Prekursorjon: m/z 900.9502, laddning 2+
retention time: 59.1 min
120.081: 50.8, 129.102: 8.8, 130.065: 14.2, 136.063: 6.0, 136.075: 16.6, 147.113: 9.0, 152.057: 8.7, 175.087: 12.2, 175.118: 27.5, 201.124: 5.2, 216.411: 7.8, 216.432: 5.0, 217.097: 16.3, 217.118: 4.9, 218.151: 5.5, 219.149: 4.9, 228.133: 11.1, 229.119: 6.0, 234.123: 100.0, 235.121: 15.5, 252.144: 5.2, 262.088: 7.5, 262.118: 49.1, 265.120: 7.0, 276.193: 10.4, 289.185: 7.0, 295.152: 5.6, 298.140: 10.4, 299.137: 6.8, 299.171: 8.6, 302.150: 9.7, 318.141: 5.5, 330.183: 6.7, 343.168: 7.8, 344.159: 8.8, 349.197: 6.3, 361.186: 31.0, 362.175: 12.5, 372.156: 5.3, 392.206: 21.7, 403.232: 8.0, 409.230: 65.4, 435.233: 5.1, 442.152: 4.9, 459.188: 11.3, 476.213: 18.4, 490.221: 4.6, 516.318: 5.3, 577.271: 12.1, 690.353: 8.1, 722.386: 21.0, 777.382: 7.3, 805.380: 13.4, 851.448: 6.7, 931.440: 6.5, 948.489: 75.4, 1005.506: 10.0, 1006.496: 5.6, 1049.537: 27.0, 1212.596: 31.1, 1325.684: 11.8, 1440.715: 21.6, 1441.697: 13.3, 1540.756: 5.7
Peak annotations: 120.081 imm F, 136.075 imm Y, 175.118 y(1), 201.124 DL-CO internal, 229.119 DL internal, 234.123 a(2), 235.121 PH internal, 262.118 b(2), 265.120 YT internal, 295.152 y(2)-NH3, 298.140 PEA internal, 344.159 b(3)-NH3, 361.186 b(3), 392.206 y(3)-NH3, 409.230 y(3), 459.188 b(4)-NH3, 476.213 b(4), 722.386 y(6), 805.380 b(14)-NH3++, 948.489 y(8), 1049.537 y(9), 1212.596 y(10), 1325.684 y(11), 1440.715 y(12)
Candidate peptides:
- NFVDLYTPEALEPHR	very strong, 99%
PTMs: none
Calculated monoisotopic mass: 1799.8842 Da
Mass error: +0.9 ppm
Backbone bonds with an ion: 9 of 14
Source protein: Ice nucleation protein (PROFUN_00189, A0A2P6P0Y4)
Protein positions: 685-699
Stretches of unproven order: N1-F2, P8-E9, A10-E12, P13-H14

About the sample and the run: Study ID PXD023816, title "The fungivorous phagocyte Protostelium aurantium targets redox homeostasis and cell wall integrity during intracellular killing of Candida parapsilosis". Species listed for the study: Lodderomyces parapsilosis and Planoprotostelium fungivorum. The sample: material: amoeba trophozoite cytoplasmic granules; medium: 2 mM phosphate buffer with Candida parapsilosis as food; extract: 2% acetic acid extract of membrane pellet, 10 kDa concentrated. The enzyme used for digestion was trypsin. Acquisition was done on Q Exactive HF.